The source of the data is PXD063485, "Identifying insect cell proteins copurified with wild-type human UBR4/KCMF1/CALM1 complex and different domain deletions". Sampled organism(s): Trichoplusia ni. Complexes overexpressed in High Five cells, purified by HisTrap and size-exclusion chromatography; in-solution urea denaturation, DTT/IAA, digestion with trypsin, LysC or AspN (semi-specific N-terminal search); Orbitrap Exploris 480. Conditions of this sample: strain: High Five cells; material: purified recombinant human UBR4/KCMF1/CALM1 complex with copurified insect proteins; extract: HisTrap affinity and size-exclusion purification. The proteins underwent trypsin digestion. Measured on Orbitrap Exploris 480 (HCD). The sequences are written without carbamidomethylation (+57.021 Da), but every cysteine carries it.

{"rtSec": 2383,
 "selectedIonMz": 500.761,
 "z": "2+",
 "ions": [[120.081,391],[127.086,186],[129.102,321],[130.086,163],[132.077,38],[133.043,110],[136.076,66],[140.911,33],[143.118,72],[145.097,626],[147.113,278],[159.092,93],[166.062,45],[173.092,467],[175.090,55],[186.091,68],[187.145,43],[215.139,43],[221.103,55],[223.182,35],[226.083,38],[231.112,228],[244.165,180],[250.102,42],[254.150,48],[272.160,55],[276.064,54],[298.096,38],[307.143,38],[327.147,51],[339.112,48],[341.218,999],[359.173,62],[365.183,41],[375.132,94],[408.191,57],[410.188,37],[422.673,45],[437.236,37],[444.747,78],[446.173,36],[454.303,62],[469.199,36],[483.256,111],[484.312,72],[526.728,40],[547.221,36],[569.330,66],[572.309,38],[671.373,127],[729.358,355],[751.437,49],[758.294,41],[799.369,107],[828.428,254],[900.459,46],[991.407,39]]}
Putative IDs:
1) TAVCDIPPK: 99%
Calculated mass: 999.5059 Da | Backbone bonds with an ion: 7 of 8 | Observed mass: 999.507 Da
What each peak is:
- y1-H2O, 129.102
- y1-NH3, 130.086
- imm C(cam), 133.043
- a2, 145.097
- y1, 147.113
- b2, 173.092
- y2, 244.165
- b3-H2O, 254.150
- b3, 272.160
- int. CD, 276.064
- y3, 341.218
- y6++, 365.183
- int. VCD, 375.132
- int. AVCD, 446.173
- y4, 454.303
- b5, 547.221
- y5, 569.330
- y6, 729.358
- y7, 828.428